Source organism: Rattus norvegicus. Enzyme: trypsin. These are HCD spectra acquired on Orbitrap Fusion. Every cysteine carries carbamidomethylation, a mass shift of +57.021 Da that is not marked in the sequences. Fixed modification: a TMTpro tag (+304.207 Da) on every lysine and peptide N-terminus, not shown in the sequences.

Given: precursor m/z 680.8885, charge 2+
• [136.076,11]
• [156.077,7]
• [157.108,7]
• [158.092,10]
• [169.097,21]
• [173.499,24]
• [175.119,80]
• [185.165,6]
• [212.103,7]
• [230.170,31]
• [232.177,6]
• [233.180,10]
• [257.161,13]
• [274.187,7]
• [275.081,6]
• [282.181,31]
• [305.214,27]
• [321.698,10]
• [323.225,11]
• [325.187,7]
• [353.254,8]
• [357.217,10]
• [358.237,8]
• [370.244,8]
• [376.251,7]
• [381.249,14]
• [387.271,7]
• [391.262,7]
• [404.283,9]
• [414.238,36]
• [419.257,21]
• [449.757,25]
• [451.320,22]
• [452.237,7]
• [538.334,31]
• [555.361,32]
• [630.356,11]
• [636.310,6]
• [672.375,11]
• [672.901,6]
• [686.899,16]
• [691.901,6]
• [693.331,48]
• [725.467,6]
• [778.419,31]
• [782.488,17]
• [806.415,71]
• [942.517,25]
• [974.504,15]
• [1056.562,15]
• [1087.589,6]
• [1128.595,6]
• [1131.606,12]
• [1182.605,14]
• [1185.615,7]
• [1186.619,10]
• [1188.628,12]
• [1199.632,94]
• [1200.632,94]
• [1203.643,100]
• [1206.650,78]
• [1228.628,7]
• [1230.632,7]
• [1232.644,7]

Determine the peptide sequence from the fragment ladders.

The precursor appears at m/z 680.8885 with charge 2+; its neutral mass is 1359.762 Da.

Reading the y ions from the C-terminus, with water plus a proton (19.018) as the start:
y1 175.119: +156.101 = R
y2 274.187: +99.068 = V
y3 387.271: +113.084 = L/I
y5 555.361: +168.090 = a gap consistent with A + P
y7 725.467: +170.106 = a gap consistent with A + V, or G + L/I
y8 782.488: +57.021 = G
y9 942.517: +160.029 = C(+57.02)
How far from the last y ion to MH+? 418.25 = N with the terminal +304.21

b series, N-terminal end first, starting from the mass of a proton (1.007):
b1 419.257: +418.250 = N with the terminal +304.21
b3 636.310: +217.053 = a gap consistent with C(+57.02) + G
b4 693.331: +57.021 = G
b5 806.415: +113.084 = L/I
b7 974.504: +168.089 = a gap consistent with A + P
b8 1087.589: +113.085 = L/I
Gap between the last b ion and the whole peptide (MH+, less water): 255.17 = a gap consistent with R + V

Sequence with mass gaps: NCGGL{168.089}LVR. L = Leu or Ile.

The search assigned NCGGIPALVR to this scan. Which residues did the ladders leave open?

168.089 = PA (calculated 168.090)
Calculated mass 1359.762 Da; observed 1359.762 Da.

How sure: 0.99
Peak labels: 157.108 y1-18, 158.092 y1-17, 175.119 y1, 257.161 y2-17, 274.187 y2, 275.081 CGG internal, 282.181 IPA internal, 305.214 cleaved tag, 325.187 GGIP internal, 370.244 y3-17, 381.249 PALV internal, 387.271 y3, 391.262 a1, 419.257 b1, 538.334 y5-17, 555.361 y5, 636.310 b3, 672.375 parent-17^2, 693.331 b4, 725.467 y7, 778.419 a5, 782.488 y8, 806.415 b5, 942.517 y9, 974.504 b7, 1087.589 b8